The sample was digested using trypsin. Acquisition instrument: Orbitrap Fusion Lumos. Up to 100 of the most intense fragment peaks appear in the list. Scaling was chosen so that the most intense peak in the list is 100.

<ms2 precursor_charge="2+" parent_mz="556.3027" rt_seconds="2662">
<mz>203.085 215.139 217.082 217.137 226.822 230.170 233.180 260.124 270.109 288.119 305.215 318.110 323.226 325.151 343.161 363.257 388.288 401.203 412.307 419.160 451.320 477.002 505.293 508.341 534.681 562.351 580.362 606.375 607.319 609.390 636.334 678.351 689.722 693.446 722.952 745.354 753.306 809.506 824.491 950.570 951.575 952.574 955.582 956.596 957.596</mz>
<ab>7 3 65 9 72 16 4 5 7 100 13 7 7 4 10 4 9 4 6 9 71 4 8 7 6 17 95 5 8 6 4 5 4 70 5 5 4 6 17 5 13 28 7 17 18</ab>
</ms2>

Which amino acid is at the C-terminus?
Lysine, symbol K.

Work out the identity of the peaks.
  203.085 int(AM)
  217.082 b2
  260.124 a3
  270.109 b3-H2O
  288.119 b3
  305.215 intact tag
  318.110 int(DAM)
  419.160 b4
  451.320 y1
  562.351 y2-H2O
  580.362 y2
  693.446 y3
  824.491 y4

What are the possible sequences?
TDAMLEK[TMTpro] (confidence 98%)

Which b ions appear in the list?
b2, b3 and b4.

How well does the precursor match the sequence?
Taking 556.3031 as the calculated m/z, the error equals -0.6 ppm.

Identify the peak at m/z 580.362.
The ion observed at m/z 580.362 is y2. It represents the last 2 residues (EK), charge 1+.

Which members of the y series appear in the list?
y1, y2, y3 and y4.